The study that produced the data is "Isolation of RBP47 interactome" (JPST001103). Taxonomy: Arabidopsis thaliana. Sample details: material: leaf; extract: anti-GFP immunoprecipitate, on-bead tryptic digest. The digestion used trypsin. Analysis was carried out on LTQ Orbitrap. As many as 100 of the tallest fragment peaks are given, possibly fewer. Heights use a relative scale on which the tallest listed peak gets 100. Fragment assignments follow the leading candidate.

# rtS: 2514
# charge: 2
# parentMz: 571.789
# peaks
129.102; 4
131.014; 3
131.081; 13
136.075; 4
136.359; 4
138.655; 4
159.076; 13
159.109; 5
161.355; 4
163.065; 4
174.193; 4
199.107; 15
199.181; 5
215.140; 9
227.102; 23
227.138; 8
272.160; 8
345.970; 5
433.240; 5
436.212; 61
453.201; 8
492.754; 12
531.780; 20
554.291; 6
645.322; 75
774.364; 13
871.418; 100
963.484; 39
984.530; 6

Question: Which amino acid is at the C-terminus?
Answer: Lysine [K].

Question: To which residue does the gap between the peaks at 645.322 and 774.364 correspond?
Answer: Taking the difference yields 129.042, in agreement with glutamate (E), residue mass 129.043.

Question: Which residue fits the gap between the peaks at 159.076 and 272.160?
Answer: A difference of 113.084 is observed; it matches leucine or isoleucine (L/I), residue mass 113.084.

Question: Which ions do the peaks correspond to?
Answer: 129.102: y1-H2O, 131.081: a2, 159.076: b2, 199.107: internal PE-CO, 227.102: internal PE, 272.160: b3, 433.240: y4, 436.212: y8 2+, 492.754: y9 2+, 645.322: y6, 774.364: y7, 871.418: y8

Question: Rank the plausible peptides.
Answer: SALPEPDQSAK (confidence 0.99)

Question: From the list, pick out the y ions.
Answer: y4, y6, y7, y8 and y9.

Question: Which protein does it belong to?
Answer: Coilin (COIL, Q8RWK8), residues 520 to 530.

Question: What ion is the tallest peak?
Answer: The ion y8 accounts for m/z 871.418: the last 8 residues (PEPDQSAK), charge 1+.

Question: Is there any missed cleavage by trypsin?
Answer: There are none.